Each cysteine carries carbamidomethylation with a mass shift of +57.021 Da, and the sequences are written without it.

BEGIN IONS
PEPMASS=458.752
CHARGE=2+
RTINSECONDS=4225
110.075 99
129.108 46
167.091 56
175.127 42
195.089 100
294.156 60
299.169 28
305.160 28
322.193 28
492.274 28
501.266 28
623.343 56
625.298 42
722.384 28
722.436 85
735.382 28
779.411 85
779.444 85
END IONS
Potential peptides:
1. HGVSLTFR (prob. 98%)
Modifications: none; Theoretical neutral mass: 915.4926 Da; Cleavages seen: 4 of 7; Stretches of unproven order: S4-T6, F7-R8
Labelled peaks: 322.193 = y_2, 623.343 = y_5, 779.444 = y_7, 195.089 = b_2, 294.156 = b_3, 305.160 = y_2-NH3, 167.091 = a_2

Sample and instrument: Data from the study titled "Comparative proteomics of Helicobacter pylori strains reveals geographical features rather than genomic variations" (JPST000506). Peptides were generated by digestion with trypsin.